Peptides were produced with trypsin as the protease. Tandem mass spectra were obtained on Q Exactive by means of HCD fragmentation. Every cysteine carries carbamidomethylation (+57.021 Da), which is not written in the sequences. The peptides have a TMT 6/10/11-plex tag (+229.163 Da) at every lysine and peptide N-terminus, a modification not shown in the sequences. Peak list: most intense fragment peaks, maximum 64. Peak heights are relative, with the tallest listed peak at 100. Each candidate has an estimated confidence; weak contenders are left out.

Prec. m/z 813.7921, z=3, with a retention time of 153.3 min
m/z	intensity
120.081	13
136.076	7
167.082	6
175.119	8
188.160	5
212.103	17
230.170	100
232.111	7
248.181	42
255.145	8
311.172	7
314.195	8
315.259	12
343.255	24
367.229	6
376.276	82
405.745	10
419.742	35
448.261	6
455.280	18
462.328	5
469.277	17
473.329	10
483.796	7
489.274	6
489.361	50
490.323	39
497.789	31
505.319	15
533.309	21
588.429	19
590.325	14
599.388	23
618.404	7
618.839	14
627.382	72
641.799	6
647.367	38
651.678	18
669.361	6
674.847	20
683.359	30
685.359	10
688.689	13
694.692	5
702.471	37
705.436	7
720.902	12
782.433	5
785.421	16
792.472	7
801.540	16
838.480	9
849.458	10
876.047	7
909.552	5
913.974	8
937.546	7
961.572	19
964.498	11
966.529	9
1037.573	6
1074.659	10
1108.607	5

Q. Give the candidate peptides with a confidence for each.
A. IFHPNVGANGEICVNVLK [0.99]

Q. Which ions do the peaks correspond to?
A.
* 120.081 = imm F
* 212.103 = internal-PN
* 230.170 = cleaved tag
* 311.172 = internal-PNV
* 314.195 = b3^2
* 315.259 = a1
* 343.255 = b1
* 376.276 = y1
* 419.742 = b5^2
* 462.328 = a2
* 469.277 = b6^2
* 489.274 = b7-NH3^2
* 489.361 = y2
* 490.323 = b2
* 497.789 = b7^2
* 533.309 = b8^2
* 588.429 = y3
* 590.325 = b9^2
* 599.388 = a3
* 618.839 = b10^2
* 627.382 = b3
* 674.847 = b11-NH3^2
* 683.359 = b11^2
* 702.471 = y4
* 801.540 = y5
* 838.480 = b5
* 849.458 = y14-H2O^2
* 909.552 = a6
* 937.546 = b6
* 961.572 = y6
* 966.529 = y16-H2O^2
* 1074.659 = y7

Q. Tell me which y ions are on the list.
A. y1, y2, y3, y4, y5, y6 and y7.

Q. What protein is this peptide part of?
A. Ubiquitin-conjugating enzyme E2 S (UBE2S, Q16763), residues 83 to 100.

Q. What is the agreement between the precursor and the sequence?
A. The calculated value is m/z 813.7909, and the resulting error is +1.4 ppm.